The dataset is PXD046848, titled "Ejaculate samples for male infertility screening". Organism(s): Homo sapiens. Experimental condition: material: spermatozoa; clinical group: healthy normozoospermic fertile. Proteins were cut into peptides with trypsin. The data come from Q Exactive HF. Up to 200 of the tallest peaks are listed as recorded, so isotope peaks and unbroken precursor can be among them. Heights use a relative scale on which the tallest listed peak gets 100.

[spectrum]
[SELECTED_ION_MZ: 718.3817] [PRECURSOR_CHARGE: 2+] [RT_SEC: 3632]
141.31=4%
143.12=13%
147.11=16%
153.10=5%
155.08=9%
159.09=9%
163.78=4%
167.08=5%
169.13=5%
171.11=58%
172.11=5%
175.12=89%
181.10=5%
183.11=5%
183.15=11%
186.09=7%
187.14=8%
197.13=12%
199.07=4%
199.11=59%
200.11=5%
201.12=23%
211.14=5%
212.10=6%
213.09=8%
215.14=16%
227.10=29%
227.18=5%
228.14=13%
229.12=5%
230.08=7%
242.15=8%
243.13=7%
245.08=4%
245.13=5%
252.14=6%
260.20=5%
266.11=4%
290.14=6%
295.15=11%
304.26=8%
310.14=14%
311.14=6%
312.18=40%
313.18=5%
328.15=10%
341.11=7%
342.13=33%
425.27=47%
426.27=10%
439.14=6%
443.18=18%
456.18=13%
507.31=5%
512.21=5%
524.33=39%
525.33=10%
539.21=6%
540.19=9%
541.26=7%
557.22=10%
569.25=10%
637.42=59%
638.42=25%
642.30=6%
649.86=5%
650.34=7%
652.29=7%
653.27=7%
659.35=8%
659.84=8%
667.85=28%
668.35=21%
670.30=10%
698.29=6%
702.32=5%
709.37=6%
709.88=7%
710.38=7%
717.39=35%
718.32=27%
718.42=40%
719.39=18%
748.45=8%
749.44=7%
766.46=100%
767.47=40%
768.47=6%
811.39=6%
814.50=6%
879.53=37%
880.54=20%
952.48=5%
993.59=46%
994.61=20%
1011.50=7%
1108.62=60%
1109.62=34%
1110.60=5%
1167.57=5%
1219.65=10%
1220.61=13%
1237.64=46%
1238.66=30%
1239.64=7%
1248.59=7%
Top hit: TPEDNLEIVLHR 99%
Modifications: none; Molecular formula: C62H102N18O21; Calculated monoisotopic mass: 1434.7467 Da; Error: +1.5 ppm; Bonds covered: 11 of 11; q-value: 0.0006; Taxon: Homo sapiens; Precursor neutral mass: 1434.749 Da
Interpreted peaks:
m/z 171.11: a2
m/z 172.11: a2 iso1
m/z 175.12: y1
m/z 181.10: b2-H2O
m/z 199.11: b2
m/z 200.11: b2 iso1
m/z 227.10: internal PE
m/z 228.14: internal NL
m/z 245.08: internal ED
m/z 295.15: y2-NH3
m/z 310.14: b3-H2O
m/z 312.18: y2
m/z 313.18: y2 iso1
m/z 328.15: b3
m/z 342.13: internal PED
m/z 425.27: y3
m/z 426.27: y3 iso1
m/z 443.18: b4
m/z 456.18: internal PEDN
m/z 507.31: y4-NH3
m/z 524.33: y4
m/z 525.33: y4 iso1
m/z 539.21: b5-H2O
m/z 540.19: b5-NH3
m/z 557.22: b5
m/z 637.42: y5
m/z 638.42: y5 iso1
m/z 652.29: b6-H2O
m/z 653.27: b6-NH3
m/z 659.35: y11-NH3²⁺
m/z 667.85: y11²⁺
m/z 668.35: y11²⁺ iso1
m/z 670.30: b6
m/z 709.37: prec-H2O²⁺
m/z 709.88: prec-NH3²⁺
m/z 710.38: prec-NH3²⁺ iso1
m/z 748.45: y6-H2O
m/z 749.44: y6-NH3
m/z 766.46: y6
m/z 767.47: y6 iso1
m/z 768.47: y6 iso2
m/z 879.53: y7
m/z 880.54: y7 iso1
m/z 993.59: y8
m/z 1011.50: b9
m/z 1108.62: y9
m/z 1219.65: y10-H2O
m/z 1220.61: y10-NH3
m/z 1237.64: y10